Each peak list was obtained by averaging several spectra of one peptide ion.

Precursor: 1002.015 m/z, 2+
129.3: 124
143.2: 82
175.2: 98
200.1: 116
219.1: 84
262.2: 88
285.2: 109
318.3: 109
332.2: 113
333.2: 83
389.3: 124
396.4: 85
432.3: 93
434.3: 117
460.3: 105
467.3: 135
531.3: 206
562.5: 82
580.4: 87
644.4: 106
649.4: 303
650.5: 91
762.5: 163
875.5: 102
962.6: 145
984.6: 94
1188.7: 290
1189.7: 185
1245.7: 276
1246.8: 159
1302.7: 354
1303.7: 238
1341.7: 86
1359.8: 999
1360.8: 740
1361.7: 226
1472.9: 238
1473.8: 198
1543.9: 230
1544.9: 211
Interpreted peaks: 175.2 is y1 +R | 262.2 is y2 +S | 333.2 is y3 +A | 434.3 is y4 +T | 562.5 is y5 +Q | 649.4 is y6 +S | 762.5 is y7 +L | 875.5 is y8 +L | 962.6 is y9 +S | 1188.7 is y11 +PE | 1245.7 is y12 +G | 1302.7 is y13 +G | 1359.8 is y14 +G | 1472.9 is y15 +L | 1543.9 is y16 +A | 143.2 is b2 +AA | 200.1 is b3 +G | 460.3 is b5 +IM[+15.9949] | 531.3 is b6 +A | 644.4 is b7 +L | 1341.7 is y14-H2O | 285.2 is a4 | 432.3 is a5 | 650.5 is y6 isotope | 1189.7 is y11 isotope | 1246.8 is y12 isotope | 1303.7 is y13 isotope | 1360.8 is y14 isotope | 1473.8 is y15 isotope | 1544.9 is y16 isotope
Interpretation: AAGIM[+15.9949]ALGGGPESLLSQTASR
Posterior probability: 0.99
PTMs: oxidation on M5 | Molecular formula: C83H143N25O30S | Calculated mass: 2002.0153 Da | Intensity explained: 84% | Backbone bonds with an ion: 17 of 20

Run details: Organism: Zea mays. The technique used to fragment the peptides was HCD. MS2 resolution: low (0.5 m/z tolerance).